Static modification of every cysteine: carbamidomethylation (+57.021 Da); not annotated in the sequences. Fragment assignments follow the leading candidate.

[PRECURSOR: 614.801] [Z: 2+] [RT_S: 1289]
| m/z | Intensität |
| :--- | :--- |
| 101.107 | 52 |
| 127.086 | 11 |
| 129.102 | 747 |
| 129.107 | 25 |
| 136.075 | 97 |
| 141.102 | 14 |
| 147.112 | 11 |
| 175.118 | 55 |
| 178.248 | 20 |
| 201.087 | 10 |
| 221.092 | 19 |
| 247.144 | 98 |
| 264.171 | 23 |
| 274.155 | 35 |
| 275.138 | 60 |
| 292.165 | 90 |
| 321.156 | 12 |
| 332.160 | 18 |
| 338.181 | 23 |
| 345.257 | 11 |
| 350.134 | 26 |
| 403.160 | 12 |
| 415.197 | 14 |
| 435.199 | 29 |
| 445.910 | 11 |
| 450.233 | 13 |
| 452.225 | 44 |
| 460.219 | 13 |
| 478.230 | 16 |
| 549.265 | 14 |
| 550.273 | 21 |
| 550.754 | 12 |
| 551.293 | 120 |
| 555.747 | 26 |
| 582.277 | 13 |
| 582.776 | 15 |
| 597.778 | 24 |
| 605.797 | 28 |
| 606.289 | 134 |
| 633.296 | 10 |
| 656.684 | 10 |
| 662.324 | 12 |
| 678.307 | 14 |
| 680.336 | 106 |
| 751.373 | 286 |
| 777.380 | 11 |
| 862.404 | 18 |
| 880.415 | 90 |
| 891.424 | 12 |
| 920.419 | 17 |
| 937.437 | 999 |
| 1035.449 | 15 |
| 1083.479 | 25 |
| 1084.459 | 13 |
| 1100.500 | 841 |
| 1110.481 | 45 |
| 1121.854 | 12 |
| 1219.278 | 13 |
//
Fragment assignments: [(101.107, "a1"), (136.075, "imm(Y)"), (175.118, "y1"), (201.087, "internal EA"), (221.092, "internal YG"), (264.171, "a2"), (274.155, "b2-18"), (275.138, "b5^2+"), (292.165, "b2"), (321.156, "y2-17"), (332.160, "b3-17"), (338.181, "y2"), (350.134, "internal YGE"), (435.199, "y3-17"), (450.233, "a4"), (452.225, "y3"), (460.219, "b4-18"), (478.230, "b4"), (549.265, "b5"), (550.754, "y9^2+"), (551.293, "y4"), (605.797, "precursor-18^2+"), (606.289, "precursor-17^2+"), (662.324, "y5-18"), (678.307, "b6"), (680.336, "y5"), (751.373, "y6"), (777.380, "b7"), (862.404, "y7-18"), (880.415, "y7"), (891.424, "b8"), (937.437, "y8"), (1083.479, "y9-17"), (1100.500, "y9")]
Candidate: KYGEAEVNYR
Confidence: 99%
Modified residues: none
Theoretical neutral mass: 1227.5884 Da
Matched intensity: 74%
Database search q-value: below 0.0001
Precursor neutral mass: 1227.587 Da

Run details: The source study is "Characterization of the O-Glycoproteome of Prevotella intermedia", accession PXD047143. Organism of origin: Prevotella intermedia ATCC 25611 = DSM 20706. Experimental condition: strain: ATCC 25611. Protein digestion was performed with trypsin. These spectra were measured on Orbitrap Fusion Lumos.